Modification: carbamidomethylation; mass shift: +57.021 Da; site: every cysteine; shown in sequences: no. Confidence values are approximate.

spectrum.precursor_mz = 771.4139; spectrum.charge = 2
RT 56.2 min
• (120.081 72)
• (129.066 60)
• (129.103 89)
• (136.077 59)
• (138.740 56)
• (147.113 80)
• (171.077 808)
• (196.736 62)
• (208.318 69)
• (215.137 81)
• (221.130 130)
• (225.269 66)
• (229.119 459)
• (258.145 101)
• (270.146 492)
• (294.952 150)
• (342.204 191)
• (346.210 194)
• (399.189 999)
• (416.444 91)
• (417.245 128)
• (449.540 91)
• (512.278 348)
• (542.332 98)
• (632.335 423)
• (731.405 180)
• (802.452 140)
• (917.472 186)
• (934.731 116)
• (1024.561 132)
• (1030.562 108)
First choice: (ac)-QVELLDAVSQAAQK 0.99
Calculated mass: 1540.8097 Da
Mass error: +2.3 ppm
Explained intensity: 79%
Bond coverage: 11 of 13
Taxon: Homo sapiens
Observed mass: 1540.813 Da
Interpreted peaks:
- y1 +K, 147.113
- y3 +AQ, 346.210
- y4 +A, 417.245
- y6 +SQ, 632.335
- y7 +V, 731.405
- y8 +A, 802.452
- y9 +D, 917.472
- y10 +L, 1030.562
- b1 +(ac)-Q, 171.077
- b2 +V, 270.146
- b3 +E, 399.189
- b4 +L, 512.278
- y1-H2O, 129.103
- y2-NH3, 258.145
- internal VE, 229.119
- internal VEL, 342.204

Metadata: The specimen is from Homo sapiens. Proteolysis: trypsin. For these spectra the fragmentation method was HCD.